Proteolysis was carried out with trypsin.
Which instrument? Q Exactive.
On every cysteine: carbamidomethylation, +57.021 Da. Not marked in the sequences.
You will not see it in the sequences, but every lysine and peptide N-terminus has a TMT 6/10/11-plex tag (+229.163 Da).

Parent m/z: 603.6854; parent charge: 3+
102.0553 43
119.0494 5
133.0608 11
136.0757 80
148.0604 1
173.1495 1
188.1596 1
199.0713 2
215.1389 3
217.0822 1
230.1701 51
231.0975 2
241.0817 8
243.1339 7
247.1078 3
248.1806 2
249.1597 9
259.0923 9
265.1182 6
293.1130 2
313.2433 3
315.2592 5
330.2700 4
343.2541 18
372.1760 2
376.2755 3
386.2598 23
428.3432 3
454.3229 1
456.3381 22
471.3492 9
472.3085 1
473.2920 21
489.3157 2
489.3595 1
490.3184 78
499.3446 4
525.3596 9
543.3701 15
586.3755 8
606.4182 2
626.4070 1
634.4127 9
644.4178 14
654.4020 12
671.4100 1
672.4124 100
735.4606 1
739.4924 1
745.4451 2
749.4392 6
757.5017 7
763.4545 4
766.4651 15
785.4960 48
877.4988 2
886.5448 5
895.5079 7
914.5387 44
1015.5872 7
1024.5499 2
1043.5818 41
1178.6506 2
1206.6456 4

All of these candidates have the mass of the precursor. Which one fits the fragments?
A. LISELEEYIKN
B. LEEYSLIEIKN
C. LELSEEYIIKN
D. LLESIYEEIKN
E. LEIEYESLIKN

Answer A: LISELEEYIKN. How many b and y ions match? 13 for A, 4 for B, 5 for C, 8 for D and 5 for E.

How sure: firm
Matched peaks: y1 +N 133.06; y2 +K 490.32; y4 +YI 766.47; y5 +E 895.51; y6 +E 1024.55; b1 +L 343.25; b2 +I 456.34; b3 +S 543.37; b4 +E 672.41; b5 +L 785.50; b6 +E 914.54; b7 +E 1043.58; b8 +Y 1206.65; y2-H2O 472.31; y2-NH3 473.29; y3-NH3 586.38; y4-NH3 749.44; y5-H2O 877.50; b3-H2O 525.36; b4-H2O 654.40; a1 315.26; a2 428.34; a4 644.42; a5 757.50; a6 886.54; a7 1015.59; a8 1178.65; SE-H2O internal 199.07; EL-CO internal 215.14; SE internal 217.08; EE-CO internal 231.10; EE-H2O internal 241.08; EL internal 243.13; EE internal 259.09; EY-CO internal 265.12; EY internal 293.11; ELE internal 372.18; IK internal 471.35; YIK internal 634.41; EYIK internal 763.45; imm. E 102.06; imm. Y 136.08; cleaved tag 230.17